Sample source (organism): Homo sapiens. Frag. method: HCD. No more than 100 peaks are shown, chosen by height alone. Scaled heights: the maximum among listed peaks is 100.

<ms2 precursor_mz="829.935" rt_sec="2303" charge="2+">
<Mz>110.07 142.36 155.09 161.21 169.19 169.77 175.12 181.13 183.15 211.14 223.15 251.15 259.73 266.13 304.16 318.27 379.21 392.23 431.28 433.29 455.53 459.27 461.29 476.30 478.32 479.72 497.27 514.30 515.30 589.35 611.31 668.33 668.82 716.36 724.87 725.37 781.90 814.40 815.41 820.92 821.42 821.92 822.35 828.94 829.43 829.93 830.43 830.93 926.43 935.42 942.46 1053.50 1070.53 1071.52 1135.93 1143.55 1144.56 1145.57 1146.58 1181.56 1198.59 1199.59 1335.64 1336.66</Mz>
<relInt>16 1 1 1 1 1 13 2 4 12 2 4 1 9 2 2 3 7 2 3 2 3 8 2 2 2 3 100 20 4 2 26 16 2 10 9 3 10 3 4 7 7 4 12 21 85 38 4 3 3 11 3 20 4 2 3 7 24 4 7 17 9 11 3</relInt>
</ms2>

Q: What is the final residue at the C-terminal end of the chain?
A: Arginine, i.e. R.

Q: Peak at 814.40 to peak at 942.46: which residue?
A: The match is glutamine (Q): gap 128.06, residue mass 128.06.

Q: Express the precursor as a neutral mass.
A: 1657.855 Da, the result of (m/z minus 1.00728) times 2.

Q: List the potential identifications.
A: PLLHQQQGQDPLER
Confidence: 0.99
Next best: nothing close

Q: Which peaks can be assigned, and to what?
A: [(110.07, "immonium H"), (175.12, "y1"), (183.15, "a2"), (211.14, "b2"), (223.15, "LH-CO internal"), (251.15, "LH internal"), (266.13, "HQ internal"), (304.16, "y2"), (379.21, "LHQ internal"), (433.29, "a4"), (461.29, "b4"), (497.27, "y4-NH3"), (514.30, "y4"), (515.30, "y4 isotope"), (589.35, "b5"), (611.31, "y5-H2O"), (668.33, "y11 2+"), (668.82, "y11 2+ isotope"), (724.87, "y12 2+"), (725.37, "y12 2+ isotope"), (814.40, "y7"), (815.41, "y7 isotope"), (820.92, "p-H2O 2+"), (821.42, "p-NH3 2+"), (821.92, "p-NH3 2+ isotope"), (829.93, "p 2+"), (830.43, "p 2+ isotope"), (830.93, "p 2+ 2nd isotope"), (942.46, "y8"), (1053.50, "y9-NH3"), (1070.53, "y9"), (1145.57, "b10"), (1146.58, "b10 isotope"), (1181.56, "y10-NH3"), (1198.59, "y10"), (1199.59, "y10 isotope"), (1335.64, "y11")]

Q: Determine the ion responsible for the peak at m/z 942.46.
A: At m/z 942.46: y8, corresponding to the last 8 residues (QGQDPLER), charge 1+.

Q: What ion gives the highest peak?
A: m/z 514.30 is assigned as y4, that is, the last 4 residues (PLER), charge 1+.